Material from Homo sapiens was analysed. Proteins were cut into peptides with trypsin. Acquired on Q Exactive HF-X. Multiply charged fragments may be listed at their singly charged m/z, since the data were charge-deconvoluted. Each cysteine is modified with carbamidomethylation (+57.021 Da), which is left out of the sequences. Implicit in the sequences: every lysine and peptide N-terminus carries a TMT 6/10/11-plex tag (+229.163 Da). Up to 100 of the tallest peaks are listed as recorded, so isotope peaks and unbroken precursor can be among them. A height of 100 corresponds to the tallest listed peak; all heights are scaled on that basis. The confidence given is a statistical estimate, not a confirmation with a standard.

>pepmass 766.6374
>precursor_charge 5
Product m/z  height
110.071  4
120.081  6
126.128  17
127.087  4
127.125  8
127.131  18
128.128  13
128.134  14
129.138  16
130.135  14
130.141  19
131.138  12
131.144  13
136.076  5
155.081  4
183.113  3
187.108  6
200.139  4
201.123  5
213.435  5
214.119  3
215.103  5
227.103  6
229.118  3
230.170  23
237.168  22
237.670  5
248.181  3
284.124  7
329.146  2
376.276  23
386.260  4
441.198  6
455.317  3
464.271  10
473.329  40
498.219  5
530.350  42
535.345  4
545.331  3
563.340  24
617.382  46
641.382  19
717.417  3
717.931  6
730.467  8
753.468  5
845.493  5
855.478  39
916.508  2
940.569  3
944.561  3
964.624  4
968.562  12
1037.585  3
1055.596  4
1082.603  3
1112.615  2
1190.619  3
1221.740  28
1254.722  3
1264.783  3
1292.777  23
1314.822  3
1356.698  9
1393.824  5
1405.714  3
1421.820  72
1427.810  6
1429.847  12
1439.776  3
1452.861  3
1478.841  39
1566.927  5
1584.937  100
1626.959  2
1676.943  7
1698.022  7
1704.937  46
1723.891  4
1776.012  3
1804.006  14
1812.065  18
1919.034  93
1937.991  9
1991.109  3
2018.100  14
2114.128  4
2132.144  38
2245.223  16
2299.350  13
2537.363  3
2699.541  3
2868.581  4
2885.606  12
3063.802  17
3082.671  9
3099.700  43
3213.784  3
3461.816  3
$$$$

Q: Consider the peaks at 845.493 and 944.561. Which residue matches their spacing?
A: The spacing of 99.068 matches valine (V), whose residue mass is 99.068.

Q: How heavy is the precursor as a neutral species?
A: The m/z less the proton mass (1.00728), all multiplied by 5, is 3828.151 Da.

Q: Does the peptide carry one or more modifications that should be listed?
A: No, there is none to report.

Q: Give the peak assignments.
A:
y11	1584.94
b14	1919.03
b9	1421.82
b12	1704.94
y4	617.38
b23	3099.70
y3	530.35
y2	473.33
b10	1478.84
int(PKADVD)	855.48
b16	2132.14
b7	1221.74
b3	563.34
y1	376.28
whole tag	230.17
b8	1292.78
y2²⁺	237.17
tag reporter	130.14
int(PKAD)	641.38
tag reporter	127.13
y13	1812.07
tag reporter	126.13
tag reporter	129.14
b17	2245.22
tag reporter	128.13
b15	2018.10
b13	1804.01
tag reporter	130.14
tag reporter	128.13
tag reporter	131.14
b21	2885.61
tag reporter	131.14
b2	464.27
b23-NH3	3082.67
y5	730.47
tag reporter	127.13
a12	1676.94
y12	1698.02
int(EGP)	284.12
int(PEVD)	441.20
immonium F	120.08
int(PE)	227.10
int(SV)	187.11
y2²⁺+i	237.67
int(IS)	201.12
a9	1393.82
y6	845.49
y11-H2O	1566.93
int(VD)	215.10
int(PG)	155.08
int(PG-CO)	127.09
a3	535.35
b21-NH3	2868.58
b16-H2O	2114.13
a13	1776.01
a8	1264.78
int(EV)	229.12
int(VN)	214.12
b5	717.42
y7	944.56
b19	2699.54
int(IS-H2O)	183.11
y2-H2O	455.32
b3-H2O	545.33
y9-H2O	1112.62
int(DVN)	329.15

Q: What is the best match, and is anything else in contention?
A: FSVPGFKAEGPEVDVNLPKADVDISGPK, probability 99%

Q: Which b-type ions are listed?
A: b2, b3, b5, b7, b8, b9, b10, b12, b13, b14, b15, b16, b17, b19, b21 and b23.

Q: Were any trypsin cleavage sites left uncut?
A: Cleavage did not occur after K7 and K19; the total is 2.

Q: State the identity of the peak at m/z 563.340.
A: Ion: b3. m/z: 563.340. Corresponds to the first 3 residues (FSV), charge 1+.